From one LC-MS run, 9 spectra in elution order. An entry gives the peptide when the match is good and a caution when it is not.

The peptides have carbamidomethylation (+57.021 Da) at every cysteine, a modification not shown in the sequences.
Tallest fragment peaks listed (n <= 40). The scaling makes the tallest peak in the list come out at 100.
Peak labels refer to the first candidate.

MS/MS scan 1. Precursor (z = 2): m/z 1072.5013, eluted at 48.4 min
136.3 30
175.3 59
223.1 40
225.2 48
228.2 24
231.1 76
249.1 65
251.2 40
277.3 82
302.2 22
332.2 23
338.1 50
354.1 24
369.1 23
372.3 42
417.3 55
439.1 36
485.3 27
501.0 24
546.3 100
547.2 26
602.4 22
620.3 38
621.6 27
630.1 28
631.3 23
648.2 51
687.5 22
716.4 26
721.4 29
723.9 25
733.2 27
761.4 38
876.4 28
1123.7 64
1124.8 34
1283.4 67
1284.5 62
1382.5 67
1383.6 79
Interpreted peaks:
ion	m/z
y1 +R	175.3
y3 +LE	417.3
y4 +E	546.3
y7 +SKD	876.4
y9 +SC	1123.7
y10 +C	1283.4
y11 +V	1382.5
b2 +YI	277.3
b5 +FSH	648.2
b6 +L	761.4
b5-H2O	630.1
a2	249.1
y4 13C	547.2
y9 13C	1124.8
y10 13C	1284.5
Putative peptide: YIFSHLVCSCSKDELER with an M+1 precursor (99%)
Formula: C92H143N25O30S2; Theoretical neutral mass: 2141.9874 Da; Intensity explained: 49%; Protein's organism: Homo sapiens

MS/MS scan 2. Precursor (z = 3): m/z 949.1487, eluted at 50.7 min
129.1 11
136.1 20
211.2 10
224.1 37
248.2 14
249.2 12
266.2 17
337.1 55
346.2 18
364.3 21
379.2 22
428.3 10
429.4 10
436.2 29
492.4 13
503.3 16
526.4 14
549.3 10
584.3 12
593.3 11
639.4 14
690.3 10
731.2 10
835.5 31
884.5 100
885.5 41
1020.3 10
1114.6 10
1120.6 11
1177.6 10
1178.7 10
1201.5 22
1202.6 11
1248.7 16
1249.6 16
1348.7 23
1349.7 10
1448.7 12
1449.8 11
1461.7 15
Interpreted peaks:
ion	m/z
y2 +TK	248.2
y10	1177.6
y11 +A	1248.7
y13 +SI	1448.7
y18++	1020.3
b3 +ILH	364.3
b4 +Q	492.4
b5 +T	593.3
y1-H2O	129.1
b3-H2O or b6++	346.2
imm Y	136.1
y13 13C	1449.8
Putative peptide: ILHQTPDSQVYLSIACGANREEITK with an M+2 precursor (90%)
Formula: C122H199N35O41S; Theoretical neutral mass: 2842.4283 Da; Intensity explained: 22%; Protein's organism: Homo sapiens

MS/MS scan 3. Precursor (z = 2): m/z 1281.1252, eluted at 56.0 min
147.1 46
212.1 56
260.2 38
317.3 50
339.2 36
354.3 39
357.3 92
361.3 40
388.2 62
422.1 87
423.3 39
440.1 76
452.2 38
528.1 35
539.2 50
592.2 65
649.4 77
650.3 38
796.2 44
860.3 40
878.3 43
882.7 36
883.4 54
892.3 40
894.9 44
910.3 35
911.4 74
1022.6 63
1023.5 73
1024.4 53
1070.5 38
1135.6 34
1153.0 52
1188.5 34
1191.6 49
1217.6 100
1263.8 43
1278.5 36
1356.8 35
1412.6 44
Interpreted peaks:
ion	m/z
y1 +K	147.1
y2 +I	260.2
y3 +G	317.3
y4 +A	388.2
y6 +GF	592.2
y7 +G	649.4
y9 +QT	878.3
y11 +GS	1022.6
y12 +L	1135.6
b3 +EVQ	357.3
b8	910.3
b9 +I	1023.5
b3-H2O	339.2
b4-H2O	440.1
b8-H2O	892.3
y7 13C	650.3
b9 13C	1024.4
Putative peptide: EVQTVSEHIQNCLGSQTGGFAGIK with an M+1 precursor (98%)
Formula: C108H174N32O38S; Theoretical neutral mass: 2559.2388 Da; Intensity explained: 45%; Protein's organism: Homo sapiens

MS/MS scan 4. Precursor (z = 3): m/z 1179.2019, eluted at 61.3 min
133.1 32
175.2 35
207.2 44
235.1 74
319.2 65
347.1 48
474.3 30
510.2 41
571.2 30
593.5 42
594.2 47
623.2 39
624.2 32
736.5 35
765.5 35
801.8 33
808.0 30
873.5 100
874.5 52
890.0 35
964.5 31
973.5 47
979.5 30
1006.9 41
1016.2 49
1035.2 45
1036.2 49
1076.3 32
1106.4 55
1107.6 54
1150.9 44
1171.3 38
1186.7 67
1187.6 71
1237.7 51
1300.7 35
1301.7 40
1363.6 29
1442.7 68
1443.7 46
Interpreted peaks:
ion	m/z
y1 +R	175.2
y4 +CCV	594.2
y9	1035.2
y10 +A	1106.4
y12 +QE	1363.6
y23++	1300.7
y26++ +PAD	1442.7
b2 +CW	347.1
b17++	973.5
b20++ +LLQ	1150.9
a1	133.1
a2	319.2
Putative peptide: CWAPHPADRPSFSHLEGLLQEAGPSEACCVR with an M+1 precursor (65%); CWAPHPADRPSFSHLEGLLQ(+0.98)EAGPSEACCVR (15%)
The 1 Da shift has two readings: isotope or deamidation.

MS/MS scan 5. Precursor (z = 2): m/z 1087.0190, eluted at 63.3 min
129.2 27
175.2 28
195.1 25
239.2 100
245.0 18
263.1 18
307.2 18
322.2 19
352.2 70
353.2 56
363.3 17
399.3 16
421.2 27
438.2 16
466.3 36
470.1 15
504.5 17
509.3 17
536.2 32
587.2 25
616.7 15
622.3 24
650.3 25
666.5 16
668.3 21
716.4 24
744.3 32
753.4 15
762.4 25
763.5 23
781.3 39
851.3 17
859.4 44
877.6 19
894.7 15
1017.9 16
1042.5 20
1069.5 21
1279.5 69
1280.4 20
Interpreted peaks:
ion	m/z
y2 +CK	307.2
y4 +N(+0.98)N	536.2
y6 +WE	851.3
y10	1279.5
b2 +TH	239.2
b3 +L	352.2
b6 +STQ	668.3
b7 +L	781.3
y12-H2O++	744.3
b6-H2O	650.3
b4-H2O or y3	421.2
a7 or y12++	753.4
y10 13C	1280.4
Putative peptide: THLSTQLLPPSFWEN(+0.98)NCK (80%); THLSTQLLPPSFWENN(+0.98)CK (15%)
The doubt is over which residue is modified.
Protein's organism: Homo sapiens

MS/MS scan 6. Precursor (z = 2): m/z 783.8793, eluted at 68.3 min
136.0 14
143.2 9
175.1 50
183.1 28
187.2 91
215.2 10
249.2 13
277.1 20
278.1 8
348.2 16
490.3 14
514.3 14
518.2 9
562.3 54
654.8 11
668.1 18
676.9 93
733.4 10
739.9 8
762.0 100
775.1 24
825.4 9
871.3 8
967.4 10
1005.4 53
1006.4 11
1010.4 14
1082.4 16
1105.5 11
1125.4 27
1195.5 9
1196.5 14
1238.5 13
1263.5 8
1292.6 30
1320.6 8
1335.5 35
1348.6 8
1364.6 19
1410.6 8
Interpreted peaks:
ion	m/z
y1 +R	175.1
y8	1005.4
y11++ +PID(+21.98)	676.9
b2 +TI	215.2
b5 +PID(+21.98)	562.3
b7 +GN	733.4
y9-NH3	1125.4
y10-NH3	1238.5
y11-NH3	1335.5
y11-H2O++	668.1
b9-NH3	1010.4
a2	187.2
a11	1263.5
a12	1364.6
precursor-H2O++	775.1
imm Y	136.0
y8 13C	1006.4
Putative peptide: TIPIDGNFFTYTR, carrying a sodium ion in place of a proton (+21.982 Da) at an undetermined site (40%)

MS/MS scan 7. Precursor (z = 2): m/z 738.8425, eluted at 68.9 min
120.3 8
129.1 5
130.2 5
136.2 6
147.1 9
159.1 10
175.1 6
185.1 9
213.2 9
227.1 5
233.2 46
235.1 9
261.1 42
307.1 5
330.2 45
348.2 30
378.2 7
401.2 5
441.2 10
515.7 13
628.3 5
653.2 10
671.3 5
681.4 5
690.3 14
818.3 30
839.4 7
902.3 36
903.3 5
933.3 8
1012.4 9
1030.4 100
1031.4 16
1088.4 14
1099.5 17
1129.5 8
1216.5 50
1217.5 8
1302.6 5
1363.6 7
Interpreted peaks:
ion	m/z
y1 +K	147.1
y2 +C	307.1
y3 +A	378.2
y6 +VGD(+21.98)	671.3
y7 +F	818.3
y8 +D	933.3
y9 +P	1030.4
y9++	515.7
y10 +V	1129.5
y11 +S	1216.5
y12 +F	1363.6
b2 +LF	261.1
b3 +S	348.2
b10	1099.5
y1-H2O	129.1
y6-H2O	653.2
y9-H2O	1012.4
b3-H2O	330.2
a2	233.2
a12	1302.6
y9 13C	1031.4
y11 13C	1217.5
Putative peptide: LFSVPDFVGDACK + a sodium ion in place of a proton (+21.982 Da) (site open) (90%)
Protein's organism: Homo sapiens

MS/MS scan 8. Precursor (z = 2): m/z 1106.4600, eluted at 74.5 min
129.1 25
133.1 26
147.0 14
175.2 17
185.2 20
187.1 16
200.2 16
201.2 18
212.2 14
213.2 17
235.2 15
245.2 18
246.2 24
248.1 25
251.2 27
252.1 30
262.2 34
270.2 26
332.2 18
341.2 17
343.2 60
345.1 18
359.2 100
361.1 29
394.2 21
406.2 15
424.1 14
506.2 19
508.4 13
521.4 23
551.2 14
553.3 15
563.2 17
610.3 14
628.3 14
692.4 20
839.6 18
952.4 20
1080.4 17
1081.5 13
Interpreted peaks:
ion	m/z
y1 +K	147.0
y2 +D	262.2
y3 +P	359.2
y4 +F	506.2
y5 +G	563.2
y7 +FE	839.6
b2 +LS	201.2
b3 +C	361.1
y1-H2O	129.1
y2-NH3	245.2
y3-H2O	341.2
b3-H2O	343.2
b9-NH3	1080.4
y6 or b6	692.4
b9-NH3 13C	1081.5
Putative peptide: LSCIAM(+15.99)MCNEFFEGFPDK (50%); LSCIAMM(+15.99)CNEFFEGFPDK (45%)
The doubt is over which residue is modified.
Protein's organism: Homo sapiens

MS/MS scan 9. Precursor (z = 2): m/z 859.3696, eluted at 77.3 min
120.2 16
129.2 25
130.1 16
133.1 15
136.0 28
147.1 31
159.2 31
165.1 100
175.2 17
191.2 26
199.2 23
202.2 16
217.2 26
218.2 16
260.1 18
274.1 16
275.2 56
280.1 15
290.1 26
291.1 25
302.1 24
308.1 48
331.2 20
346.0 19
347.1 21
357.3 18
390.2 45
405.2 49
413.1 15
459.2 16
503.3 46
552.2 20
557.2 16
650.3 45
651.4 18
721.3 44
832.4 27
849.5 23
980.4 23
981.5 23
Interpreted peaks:
ion	m/z
y1 +K	147.1
y2 +A	218.2
y3 +G	275.2
y4 +N(+0.98)	390.2
y5 +L	503.3
y6 +F	650.3
y7 +A	721.3
y8 +Q	849.5
y9 +M	980.4
b2 +FC	308.1
b4 +ED	552.2
y8-NH3	832.4
b2-H2O	290.1
a2	280.1
imm W	159.2
y6 13C	651.4
Putative peptide: FCEDWMQAFLN(+0.98)GAK (99%)
Formula: C77H108N18O23S2; Theoretical neutral mass: 1716.7276 Da; Intensity explained: 47%; Protein's organism: Homo sapiens

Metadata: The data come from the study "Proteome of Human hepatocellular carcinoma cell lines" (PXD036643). The sample is from Homo sapiens. Proteomic profiling of nine commonly used hepatocellular carcinoma cell lines, with each cell line's digest fractionated by high-pH reversed-phase chromatography into six fractions and analysed by data-dependent LC-MS/MS. The aim is a proteome overview of the cell lines and a spectral library for DIA quantification. The runs here are the six fractions of one replicate of the HCCLM3 cell line. Sample conditions: run type: fraction series; strain: HCCLM3; material: cultured cells; health: hepatocellular carcinoma; medium: DMEM with 10% fetal bovine serum; extract: whole-cell lysate tryptic peptides, high-pH reversed-phase fractionated; fraction: 6. The peptides come from proteins digested with trypsin. Note that the data were acquired on Q Exactive HF with HCD fragmentation. Fragments were measured at unit resolution, so match them within 0.5 m/z.